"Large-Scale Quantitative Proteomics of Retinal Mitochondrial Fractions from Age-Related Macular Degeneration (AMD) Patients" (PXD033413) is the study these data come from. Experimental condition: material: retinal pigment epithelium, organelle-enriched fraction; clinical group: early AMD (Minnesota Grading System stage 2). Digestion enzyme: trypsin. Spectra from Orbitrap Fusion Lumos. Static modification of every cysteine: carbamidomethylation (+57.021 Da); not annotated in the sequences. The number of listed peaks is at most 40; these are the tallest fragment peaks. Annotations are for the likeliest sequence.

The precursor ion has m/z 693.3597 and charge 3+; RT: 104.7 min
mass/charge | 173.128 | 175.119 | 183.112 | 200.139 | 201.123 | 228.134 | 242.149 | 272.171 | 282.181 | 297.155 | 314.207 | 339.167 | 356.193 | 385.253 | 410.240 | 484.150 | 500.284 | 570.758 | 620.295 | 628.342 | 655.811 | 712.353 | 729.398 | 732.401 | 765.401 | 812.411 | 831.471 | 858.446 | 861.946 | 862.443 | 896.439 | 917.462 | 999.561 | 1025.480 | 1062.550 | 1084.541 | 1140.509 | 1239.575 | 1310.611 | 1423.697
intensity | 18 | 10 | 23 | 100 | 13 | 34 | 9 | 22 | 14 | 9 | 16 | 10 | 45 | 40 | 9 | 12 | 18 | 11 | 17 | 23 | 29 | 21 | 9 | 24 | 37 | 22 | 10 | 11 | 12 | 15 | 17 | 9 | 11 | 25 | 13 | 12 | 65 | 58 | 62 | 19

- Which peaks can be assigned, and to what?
  175.119 y1 +R; 272.171 y2 +P; 385.253 y3 +L; 500.284 y4 +D; 628.342 y5 +Q; 765.401 y6 +H; 896.439 y7 +M; 1025.480 y8 +E; 1140.509 y9 +D; 570.758 y9^2; 1239.575 y10 +V; 620.295 y10^2; 1310.611 y11 +A; 655.811 y11^2; 1423.697 y12 +L; 712.353 y12^2; 812.411 y14^2 +SL; 861.946 y15^2 +V; 228.134 b2 +NL; 356.193 b3 +Q; 917.462 y16-NH3^2; 339.167 b3-NH3; 200.139 a2; 173.128 internal-SL-CO; 183.112 internal-SL-H2O; 201.123 internal-SL; 242.149 internal-LQ; 314.207 internal-SLL; 862.443 y15^2 iso1

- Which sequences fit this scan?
  NLQVSLLAVDEMHQDLPR (99%)

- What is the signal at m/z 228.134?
  m/z 228.134 is due to b2, that is, the first 2 residues (NL), charge 1+.

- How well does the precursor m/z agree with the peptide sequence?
  Error in ppm: -2.6 (calculated m/z 693.3615).

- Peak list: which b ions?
  b2 and b3.

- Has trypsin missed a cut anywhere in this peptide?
  None present.